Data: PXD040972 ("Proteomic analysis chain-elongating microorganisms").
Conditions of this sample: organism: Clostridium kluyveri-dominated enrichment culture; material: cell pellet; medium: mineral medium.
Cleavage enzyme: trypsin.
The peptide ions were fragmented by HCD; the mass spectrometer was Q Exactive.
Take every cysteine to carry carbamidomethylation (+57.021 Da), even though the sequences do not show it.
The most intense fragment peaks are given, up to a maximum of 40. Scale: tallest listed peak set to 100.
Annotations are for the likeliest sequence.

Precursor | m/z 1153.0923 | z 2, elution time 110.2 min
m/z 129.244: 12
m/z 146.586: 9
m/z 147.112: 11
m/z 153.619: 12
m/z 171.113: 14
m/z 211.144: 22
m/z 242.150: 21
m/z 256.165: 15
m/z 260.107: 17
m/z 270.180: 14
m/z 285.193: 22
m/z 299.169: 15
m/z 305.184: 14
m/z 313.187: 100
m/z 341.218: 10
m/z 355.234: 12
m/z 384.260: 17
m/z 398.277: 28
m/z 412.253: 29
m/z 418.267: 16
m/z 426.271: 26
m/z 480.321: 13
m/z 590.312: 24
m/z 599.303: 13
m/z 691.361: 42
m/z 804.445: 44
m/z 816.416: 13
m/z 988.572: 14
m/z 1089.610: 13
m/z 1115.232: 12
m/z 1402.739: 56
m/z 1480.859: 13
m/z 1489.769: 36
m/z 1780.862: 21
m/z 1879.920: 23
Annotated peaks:
  147.112 y1 +K
  305.184 y3 +AS
  418.267 y4 +I
  590.312 y6 +GD
  691.361 y7 +T
  804.445 y8 +I
  988.572 y10 +AI
  1089.610 y11 +T
  1402.739 y14 +PSE
  1489.769 y15 +S
  1780.862 y17 +CM
  1879.920 y18 +V
  256.165 b3 +AAI
  313.187 b4 +G
  426.271 b5 +I
  816.416 b8 +VCM
  285.193 a4
  398.277 a5
  171.113 int. IG
  242.150 int. AIG
  260.107 int. VC
  270.180 int. GIV
  355.234 int. AIGI
  599.303 int. PSETAI
Plausible peptides:
- AAIGIVCMSPSETAIITGDIASK	very high, 99%
Elemental formula: C98H169N25O34S2; Mass error: -0.2 ppm; Intensity explained: 79%; Backbone bonds with an ion: 14 of 22; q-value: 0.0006; Precursor neutral mass: 2304.170 Da